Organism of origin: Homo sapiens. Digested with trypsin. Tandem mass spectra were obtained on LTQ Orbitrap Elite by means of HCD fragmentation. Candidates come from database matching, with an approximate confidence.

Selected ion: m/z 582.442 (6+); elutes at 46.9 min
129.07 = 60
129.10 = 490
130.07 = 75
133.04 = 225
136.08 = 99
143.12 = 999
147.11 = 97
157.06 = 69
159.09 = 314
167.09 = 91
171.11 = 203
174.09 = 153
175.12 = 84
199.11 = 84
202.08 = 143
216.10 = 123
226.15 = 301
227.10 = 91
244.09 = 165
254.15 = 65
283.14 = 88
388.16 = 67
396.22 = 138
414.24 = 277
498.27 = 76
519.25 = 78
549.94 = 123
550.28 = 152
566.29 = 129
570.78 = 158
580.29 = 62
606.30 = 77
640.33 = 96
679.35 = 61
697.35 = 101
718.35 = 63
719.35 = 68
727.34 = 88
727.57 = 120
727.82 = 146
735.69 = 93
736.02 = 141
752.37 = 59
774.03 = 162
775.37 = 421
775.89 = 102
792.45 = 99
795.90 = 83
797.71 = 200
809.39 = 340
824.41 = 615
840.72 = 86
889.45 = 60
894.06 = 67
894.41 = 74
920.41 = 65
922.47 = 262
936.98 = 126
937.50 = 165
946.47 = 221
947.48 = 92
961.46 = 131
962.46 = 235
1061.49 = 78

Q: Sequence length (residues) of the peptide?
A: 31 residues in total.

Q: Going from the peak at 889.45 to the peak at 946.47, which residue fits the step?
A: The separation is 57.02, consistent with glycine (G) at residue mass 57.02.

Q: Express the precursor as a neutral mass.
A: Take the m/z, subtract 1.00728, multiply what remains by 6, and you get 3488.608 Da.

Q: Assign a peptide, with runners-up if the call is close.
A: AVGDKLPEC[Carbamidomethyl]EADDGC[Carbamidomethyl]PKPPEIAH[Carbamidomethyl]GYVEHSVR
How sure: high

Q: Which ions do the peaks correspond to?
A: {"immonium C(cam)": 133.04, "immonium Y": 136.08, "a2": 143.12, "b2": 171.11, "y1": 175.12, "int GDKL": 414.24, "y4": 498.27, "y14^3": 549.94, "y14^3 iso1": 550.28, "y9^2": 570.78, "y10^2": 606.30, "y18^3": 697.35, "y12-18^2": 718.35, "y19^3": 735.69, "y19^3 iso1": 736.02, "y20^3": 774.03, "y13^2": 775.89, "y21^3": 797.71, "y14^2": 824.41, "y22^3": 840.72, "y7": 889.45, "y23^3": 894.06, "y16^2": 936.98, "y8": 946.47}